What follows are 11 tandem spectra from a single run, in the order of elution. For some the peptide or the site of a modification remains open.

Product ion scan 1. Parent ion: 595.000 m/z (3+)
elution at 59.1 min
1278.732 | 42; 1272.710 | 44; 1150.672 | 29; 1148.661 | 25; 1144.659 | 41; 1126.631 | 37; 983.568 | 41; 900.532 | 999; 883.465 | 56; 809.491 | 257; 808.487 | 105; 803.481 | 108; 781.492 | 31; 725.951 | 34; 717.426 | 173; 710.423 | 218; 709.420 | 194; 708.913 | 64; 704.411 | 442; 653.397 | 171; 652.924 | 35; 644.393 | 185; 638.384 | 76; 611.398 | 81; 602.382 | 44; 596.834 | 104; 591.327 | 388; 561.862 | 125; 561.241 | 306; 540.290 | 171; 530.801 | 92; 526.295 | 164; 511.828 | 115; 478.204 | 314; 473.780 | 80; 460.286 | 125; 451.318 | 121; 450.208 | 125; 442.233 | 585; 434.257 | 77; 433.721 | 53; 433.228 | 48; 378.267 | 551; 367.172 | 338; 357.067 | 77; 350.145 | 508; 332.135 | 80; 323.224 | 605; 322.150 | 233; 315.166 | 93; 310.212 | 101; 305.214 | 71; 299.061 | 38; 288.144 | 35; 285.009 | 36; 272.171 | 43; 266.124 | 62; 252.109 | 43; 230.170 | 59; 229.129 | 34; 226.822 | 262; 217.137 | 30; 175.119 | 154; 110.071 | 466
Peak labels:
ion	m/z
immonium H	110.071
y1	175.119
y2-NH3	229.129
tag ion	305.214
internal-PVI	310.212
internal-THQ[Ammonia-loss]-H2O	332.135
internal-THQ[Ammonia-loss]	350.145
b5-H2O²⁺	433.228
b5-NH3²⁺	433.721
b5²⁺	442.233
y4	460.286
b7²⁺	540.290
y5	591.327
b8²⁺	596.834
y6	704.411
y7	803.481
b5	883.465
y8	900.532
y9-H2O	983.568
Best match: [TMTpro]-QTHQ[Ammonia-loss]TPVIMLTAR, probability 40%; [TMTpro]-Q[Ammonia-loss]THQTPVIMLTAR, probability 35%; none of these, probability 25%
The doubt is over which residue is modified.

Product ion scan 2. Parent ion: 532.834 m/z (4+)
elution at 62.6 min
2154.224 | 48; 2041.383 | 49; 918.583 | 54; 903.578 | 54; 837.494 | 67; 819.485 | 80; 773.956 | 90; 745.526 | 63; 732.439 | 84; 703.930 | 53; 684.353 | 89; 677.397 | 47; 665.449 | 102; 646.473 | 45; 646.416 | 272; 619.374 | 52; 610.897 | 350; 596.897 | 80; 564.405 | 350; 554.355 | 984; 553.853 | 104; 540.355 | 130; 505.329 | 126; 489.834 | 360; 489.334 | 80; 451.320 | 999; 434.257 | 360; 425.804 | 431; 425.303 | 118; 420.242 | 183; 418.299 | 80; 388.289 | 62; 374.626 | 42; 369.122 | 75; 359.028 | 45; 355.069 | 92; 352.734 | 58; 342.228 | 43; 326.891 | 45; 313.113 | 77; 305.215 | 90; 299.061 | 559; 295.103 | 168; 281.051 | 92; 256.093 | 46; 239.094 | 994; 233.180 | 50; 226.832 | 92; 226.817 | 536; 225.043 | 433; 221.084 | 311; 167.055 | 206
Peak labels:
ion	m/z
tag ion	305.215
y4-H2O²⁺	352.734
b1	418.299
b2²⁺	425.804
y1	451.320
b3²⁺	489.834
b4²⁺	554.355
y2	564.405
b5²⁺	610.897
b6²⁺	646.416
y3	665.449
b7²⁺	703.930
b8²⁺	732.439
b9-H2O²⁺	773.956
y5-H2O	819.485
y5	837.494
Best match: [TMTpro]-LK[TMTpro]QELAN[Deamidated]GTLK[TMTpro], probability 99%
Modifications: a TMTpro tag on the N-terminus, a TMTpro tag on K2, deamidation on N7 and a TMTpro tag on K11 | Chemical formula: C77[13C]21H169N17[15N]6O27

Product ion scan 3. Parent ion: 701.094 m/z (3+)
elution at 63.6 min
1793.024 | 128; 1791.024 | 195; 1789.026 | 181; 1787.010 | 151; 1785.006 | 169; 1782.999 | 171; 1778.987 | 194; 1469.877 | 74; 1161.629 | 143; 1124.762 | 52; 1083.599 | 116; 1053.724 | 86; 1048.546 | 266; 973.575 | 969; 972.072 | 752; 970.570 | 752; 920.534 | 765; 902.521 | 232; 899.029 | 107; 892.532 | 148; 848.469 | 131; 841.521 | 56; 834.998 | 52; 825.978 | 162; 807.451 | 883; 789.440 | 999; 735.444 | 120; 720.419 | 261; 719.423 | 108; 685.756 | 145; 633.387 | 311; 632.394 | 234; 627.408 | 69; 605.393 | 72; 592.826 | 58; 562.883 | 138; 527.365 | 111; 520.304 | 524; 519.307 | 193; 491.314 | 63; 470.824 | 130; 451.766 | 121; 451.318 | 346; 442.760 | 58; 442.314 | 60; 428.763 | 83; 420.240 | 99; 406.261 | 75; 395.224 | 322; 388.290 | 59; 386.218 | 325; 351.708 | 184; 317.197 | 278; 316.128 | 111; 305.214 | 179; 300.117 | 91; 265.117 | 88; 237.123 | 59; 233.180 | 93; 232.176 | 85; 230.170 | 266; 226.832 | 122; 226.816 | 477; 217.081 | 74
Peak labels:
ion	m/z
tag ion	305.214
b1	420.240
y2²⁺	442.314
y1	451.318
y3²⁺	470.824
a2	491.314
b2	519.307
y4²⁺	527.365
y5²⁺	562.883
y6²⁺	627.408
b3	632.394
b4	719.423
y8²⁺	735.444
b10²⁺	825.978
y10²⁺	841.521
b5	848.469
b7	1048.546
y4	1053.724
y5	1124.762
b8	1161.629
y8	1469.877
Best match: [TMTpro]-S[Formyl]VLSEEALGK[TMTpro]K[TMTpro], probability 90%
Modifications: a TMTpro tag on the N-terminus, formylation on S1, a TMTpro tag on K10 and a TMTpro tag on K11 | Chemical formula: C75[13C]21H164N16[15N]6O28

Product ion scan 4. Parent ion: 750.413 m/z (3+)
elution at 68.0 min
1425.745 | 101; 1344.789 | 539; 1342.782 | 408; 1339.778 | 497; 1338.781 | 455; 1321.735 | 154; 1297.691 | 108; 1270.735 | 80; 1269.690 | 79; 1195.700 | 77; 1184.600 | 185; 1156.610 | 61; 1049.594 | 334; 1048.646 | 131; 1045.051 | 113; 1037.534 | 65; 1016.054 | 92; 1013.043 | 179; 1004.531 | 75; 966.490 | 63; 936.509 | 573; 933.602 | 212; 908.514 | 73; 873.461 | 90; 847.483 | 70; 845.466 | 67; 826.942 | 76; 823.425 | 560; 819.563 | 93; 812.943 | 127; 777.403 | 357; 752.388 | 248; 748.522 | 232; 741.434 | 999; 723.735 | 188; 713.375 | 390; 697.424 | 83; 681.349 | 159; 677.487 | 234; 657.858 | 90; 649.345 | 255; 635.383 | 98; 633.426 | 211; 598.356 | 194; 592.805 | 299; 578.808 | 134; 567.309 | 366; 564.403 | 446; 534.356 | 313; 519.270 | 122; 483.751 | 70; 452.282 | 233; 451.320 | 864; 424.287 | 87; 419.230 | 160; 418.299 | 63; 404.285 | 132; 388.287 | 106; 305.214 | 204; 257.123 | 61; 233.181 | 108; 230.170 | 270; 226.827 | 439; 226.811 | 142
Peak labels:
ion	m/z
y1	451.320
b5²⁺	519.270
b6²⁺	592.805
b7²⁺	649.345
b8²⁺	713.375
b5	1037.534
a6	1156.610
b6	1184.600
a7	1269.690
b7	1297.691
b8	1425.745
Best match: [TMTpro]-RYFHEFLQSADVK[TMTpro] as its M+1 isotope, probability 90%
Modifications: a TMTpro tag on the N-terminus and a TMTpro tag on K13 | Chemical formula: C92[13C]14H160N22[15N]4O27

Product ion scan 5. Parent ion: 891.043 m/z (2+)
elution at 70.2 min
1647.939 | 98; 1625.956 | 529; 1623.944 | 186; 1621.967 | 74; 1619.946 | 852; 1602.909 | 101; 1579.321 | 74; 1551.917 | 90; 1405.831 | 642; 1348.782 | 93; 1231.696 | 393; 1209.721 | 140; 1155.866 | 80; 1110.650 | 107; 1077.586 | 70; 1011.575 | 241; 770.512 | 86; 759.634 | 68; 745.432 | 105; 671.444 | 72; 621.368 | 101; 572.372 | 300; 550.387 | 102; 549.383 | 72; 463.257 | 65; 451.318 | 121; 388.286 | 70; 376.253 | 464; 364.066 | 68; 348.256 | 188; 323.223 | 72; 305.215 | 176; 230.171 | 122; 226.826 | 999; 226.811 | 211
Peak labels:
ion	m/z
tag ion	305.215
a1	348.256
b1	376.253
y1	451.318
y2	550.387
b3	572.372
b4	671.444
b5	770.512
y7	1011.575
y8	1110.650
y9	1209.721
b10	1231.696
y11	1405.831
Best match: [TMTpro]-APVVVPAGVDVK[TMTpro] plus a sodium ion in place of a proton (+21.982 Da), site not determined, probability 90%

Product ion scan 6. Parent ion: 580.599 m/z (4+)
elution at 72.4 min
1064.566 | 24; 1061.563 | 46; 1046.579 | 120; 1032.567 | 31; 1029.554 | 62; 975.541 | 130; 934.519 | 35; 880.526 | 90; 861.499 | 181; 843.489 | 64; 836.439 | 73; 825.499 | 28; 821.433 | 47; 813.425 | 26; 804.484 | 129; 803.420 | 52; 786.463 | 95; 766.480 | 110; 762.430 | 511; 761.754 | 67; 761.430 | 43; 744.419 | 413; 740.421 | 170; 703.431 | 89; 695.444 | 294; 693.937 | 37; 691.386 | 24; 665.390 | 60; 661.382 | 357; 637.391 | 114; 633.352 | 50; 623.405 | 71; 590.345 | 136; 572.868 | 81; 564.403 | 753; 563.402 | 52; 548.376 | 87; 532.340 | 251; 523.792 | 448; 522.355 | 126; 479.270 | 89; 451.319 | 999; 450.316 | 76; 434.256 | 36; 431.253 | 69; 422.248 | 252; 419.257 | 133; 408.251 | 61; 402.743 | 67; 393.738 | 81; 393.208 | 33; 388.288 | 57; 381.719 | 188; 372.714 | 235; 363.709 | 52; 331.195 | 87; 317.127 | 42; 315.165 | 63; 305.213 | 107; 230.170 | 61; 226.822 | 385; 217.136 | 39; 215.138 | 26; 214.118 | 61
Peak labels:
ion	m/z
tag ion	305.213
internal-TVN	315.165
b1	419.257
y1	451.319
b2	532.340
b3	661.382
b4-H2O	744.419
b4	762.430
b5-H2O	843.489
b5	861.499
b11²⁺	934.519
b6	975.541
b7-NH3	1029.554
b7	1046.579
Best match: [TMTpro]-NIETVNAM[Oxidation]LK[TMTpro]EK[TMTpro] as its M+1 isotope, probability 90%
Modifications: a TMTpro tag on the N-terminus, oxidation on M8, a TMTpro tag on K10 and a TMTpro tag on K12 | Chemical formula: C83[13C]21H179N19[15N]6O30S

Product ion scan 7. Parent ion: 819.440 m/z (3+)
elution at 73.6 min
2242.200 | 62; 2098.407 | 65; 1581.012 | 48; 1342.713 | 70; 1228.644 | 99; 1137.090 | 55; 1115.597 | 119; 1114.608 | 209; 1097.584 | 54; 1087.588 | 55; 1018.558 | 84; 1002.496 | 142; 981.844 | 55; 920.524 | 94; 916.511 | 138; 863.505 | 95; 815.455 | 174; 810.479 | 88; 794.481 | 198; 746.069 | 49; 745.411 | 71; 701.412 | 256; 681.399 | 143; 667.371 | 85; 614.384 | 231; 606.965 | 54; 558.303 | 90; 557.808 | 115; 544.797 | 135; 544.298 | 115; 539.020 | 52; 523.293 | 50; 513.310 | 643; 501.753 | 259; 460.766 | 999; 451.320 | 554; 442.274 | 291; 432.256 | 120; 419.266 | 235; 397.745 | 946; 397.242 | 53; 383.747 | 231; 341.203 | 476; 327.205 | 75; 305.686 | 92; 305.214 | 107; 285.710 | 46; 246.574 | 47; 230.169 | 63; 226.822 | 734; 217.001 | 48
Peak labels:
ion	m/z
tag ion	305.214
b3²⁺	305.686
b4²⁺	341.203
b5²⁺	397.745
b1	442.274
y1	451.320
b7²⁺	501.753
b2	513.310
y7²⁺	557.808
b8²⁺	558.303
y2	614.384
b4	681.399
y3	701.412
b5	794.481
y4	815.455
y5	916.511
b7	1002.496
a8	1087.588
b8-H2O	1097.584
y7	1114.608
b8	1115.597
b10	1342.713
Best match: [TMTpro]-HAPALC[Trioxidation]GIINPTTNSYK[TMTpro], probability 90%
Modifications: a TMTpro tag on the N-terminus, trioxidation on C6 and a TMTpro tag on K17 | Chemical formula: C95[13C]14H176N24[15N]4O33S

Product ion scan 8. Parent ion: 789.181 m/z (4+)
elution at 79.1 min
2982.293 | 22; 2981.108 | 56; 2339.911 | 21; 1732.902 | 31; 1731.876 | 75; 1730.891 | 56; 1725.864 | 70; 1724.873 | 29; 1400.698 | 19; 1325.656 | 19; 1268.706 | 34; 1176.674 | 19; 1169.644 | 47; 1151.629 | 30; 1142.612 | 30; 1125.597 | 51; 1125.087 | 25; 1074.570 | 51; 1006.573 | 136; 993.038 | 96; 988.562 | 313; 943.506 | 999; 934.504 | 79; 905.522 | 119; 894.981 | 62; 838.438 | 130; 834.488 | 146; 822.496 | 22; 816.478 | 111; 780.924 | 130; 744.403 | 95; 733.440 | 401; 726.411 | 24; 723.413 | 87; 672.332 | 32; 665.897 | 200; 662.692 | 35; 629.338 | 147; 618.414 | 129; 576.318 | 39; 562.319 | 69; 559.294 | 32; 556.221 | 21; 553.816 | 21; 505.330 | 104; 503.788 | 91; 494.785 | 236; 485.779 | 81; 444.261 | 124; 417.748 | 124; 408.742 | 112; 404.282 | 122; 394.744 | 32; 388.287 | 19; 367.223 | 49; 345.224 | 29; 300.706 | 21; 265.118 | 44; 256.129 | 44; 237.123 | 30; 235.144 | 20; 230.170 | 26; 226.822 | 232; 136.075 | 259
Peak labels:
ion	m/z
immonium Y	136.075
internal-TY-CO	237.123
internal-TY	265.118
y3	345.224
b1	404.282
b2	505.330
internal-PIDDD	556.221
y11³⁺	559.294
b3	618.414
y13³⁺	629.338
y8²⁺	665.897
y9²⁺	723.413
b4	733.440
y6-NH3	744.403
y10²⁺	780.924
b5-H2O	816.478
b5	834.488
y11²⁺	838.438
y12²⁺	894.981
b6	905.522
y13-H2O²⁺	934.504
y13²⁺	943.506
b7-H2O	988.562
y14²⁺	993.038
b7	1006.573
y15²⁺	1074.570
y16²⁺	1125.087
y16²⁺ isotope	1125.597
b8-H2O	1151.629
b8	1169.644
b9	1268.706
Best match: [TMTpro]-VTLDTATYVPIDDDHK[TMTpro]W[Dioxidation]VVLGR, probability 85%; none of these, probability 15%
Modifications: a TMTpro tag on the N-terminus, a TMTpro tag on K16 and dioxidation on W17 | Chemical formula: C130[13C]14H227N31[15N]4O43

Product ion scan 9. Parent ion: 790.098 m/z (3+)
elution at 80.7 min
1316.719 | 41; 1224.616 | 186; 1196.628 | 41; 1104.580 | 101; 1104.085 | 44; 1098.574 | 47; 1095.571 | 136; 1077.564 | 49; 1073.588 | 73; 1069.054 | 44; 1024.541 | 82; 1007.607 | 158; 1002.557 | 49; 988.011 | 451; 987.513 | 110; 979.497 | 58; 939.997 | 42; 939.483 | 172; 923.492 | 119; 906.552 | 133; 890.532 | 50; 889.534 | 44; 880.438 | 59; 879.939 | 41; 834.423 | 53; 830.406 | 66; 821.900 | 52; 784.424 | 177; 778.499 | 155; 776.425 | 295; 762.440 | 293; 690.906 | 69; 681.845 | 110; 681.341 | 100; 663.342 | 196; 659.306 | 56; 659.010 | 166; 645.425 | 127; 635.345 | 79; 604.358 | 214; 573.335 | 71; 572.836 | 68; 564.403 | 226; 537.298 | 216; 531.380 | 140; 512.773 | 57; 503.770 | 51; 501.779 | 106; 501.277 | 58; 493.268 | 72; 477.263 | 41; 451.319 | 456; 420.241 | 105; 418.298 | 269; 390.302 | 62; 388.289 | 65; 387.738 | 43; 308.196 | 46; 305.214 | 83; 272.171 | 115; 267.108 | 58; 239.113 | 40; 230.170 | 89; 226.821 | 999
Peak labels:
ion	m/z
tag ion	305.214
b1	420.241
y1	451.319
b2	477.263
y2	564.403
y7²⁺	572.836
y7²⁺ isotope	573.335
a3	635.345
b3	663.342
b9²⁺	681.341
b9²⁺ isotope	681.845
b4	776.425
y4	778.499
p-NH3³⁺	784.424
y5-NH3	889.534
y5	906.552
b5	923.492
y6	1007.607
b6	1024.541
b7-H2O	1077.564
b7	1095.571
a8	1196.628
b8	1224.616
Best match: [TMTpro]-DGWLFTAEHTQS[Formyl]VLK[TMTpro], probability 90%
Modifications: a TMTpro tag on the N-terminus, formylation on S12 and a TMTpro tag on K15 | Chemical formula: C96[13C]14H168N22[15N]4O31

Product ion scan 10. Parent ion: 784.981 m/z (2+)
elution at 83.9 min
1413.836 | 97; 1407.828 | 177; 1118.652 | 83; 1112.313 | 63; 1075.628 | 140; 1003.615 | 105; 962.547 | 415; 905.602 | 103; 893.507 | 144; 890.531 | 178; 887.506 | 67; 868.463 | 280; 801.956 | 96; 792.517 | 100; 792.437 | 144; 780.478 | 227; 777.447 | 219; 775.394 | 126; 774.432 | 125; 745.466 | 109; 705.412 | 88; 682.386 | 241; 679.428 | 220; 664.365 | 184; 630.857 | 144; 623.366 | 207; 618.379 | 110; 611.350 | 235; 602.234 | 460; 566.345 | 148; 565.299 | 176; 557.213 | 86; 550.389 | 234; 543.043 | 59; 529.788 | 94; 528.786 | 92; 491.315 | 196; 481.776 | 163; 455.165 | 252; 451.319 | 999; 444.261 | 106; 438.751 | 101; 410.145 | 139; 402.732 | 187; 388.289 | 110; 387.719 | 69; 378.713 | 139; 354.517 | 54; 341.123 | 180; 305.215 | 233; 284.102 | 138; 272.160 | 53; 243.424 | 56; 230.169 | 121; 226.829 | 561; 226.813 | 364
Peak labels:
ion	m/z
tag ion	305.215
y1	451.319
b2	565.299
y2	566.345
b3	664.365
y3	679.428
b4	777.447
y4	792.517
b5	890.531
y5	905.602
b6	1003.615
b7	1118.652
Best match: [TMTpro]-MQ[Deamidated]VILLDK[TMTpro], probability 95%
Modifications: a TMTpro tag on the N-terminus, deamidation on Q2 and a TMTpro tag on K8 | Chemical formula: C59[13C]14H127N11[15N]4O19S

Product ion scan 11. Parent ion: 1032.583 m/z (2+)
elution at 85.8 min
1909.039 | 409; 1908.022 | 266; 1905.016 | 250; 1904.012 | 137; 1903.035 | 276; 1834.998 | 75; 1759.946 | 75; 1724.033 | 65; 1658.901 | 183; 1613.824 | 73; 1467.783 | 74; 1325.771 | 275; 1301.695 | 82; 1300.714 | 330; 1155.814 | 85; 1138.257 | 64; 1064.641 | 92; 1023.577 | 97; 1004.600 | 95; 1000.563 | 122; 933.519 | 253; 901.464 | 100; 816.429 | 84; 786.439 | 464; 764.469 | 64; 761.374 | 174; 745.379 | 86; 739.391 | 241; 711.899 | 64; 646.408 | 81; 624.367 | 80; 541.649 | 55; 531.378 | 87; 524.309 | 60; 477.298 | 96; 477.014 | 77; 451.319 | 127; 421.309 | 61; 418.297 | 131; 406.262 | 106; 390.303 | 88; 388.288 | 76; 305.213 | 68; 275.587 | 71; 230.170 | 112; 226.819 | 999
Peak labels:
ion	m/z
tag ion	305.213
b1	406.262
y1	451.319
b2	477.298
b3	624.367
y11-H2O²⁺	711.899
b4	739.391
y5	764.469
y6	901.464
p-H2O²⁺	1023.577
b7	1064.641
b9	1300.714
y10	1325.771
b13	1613.824
y13	1658.901
Best match: [TMTpro]-TAFDVILVDAGANK[TMTpro], carrying a sodium ion in place of a proton (+21.982 Da) at an undetermined site, probability 90%

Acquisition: The proteins had been digested by trypsin. Spectra were acquired on Orbitrap Fusion Lumos.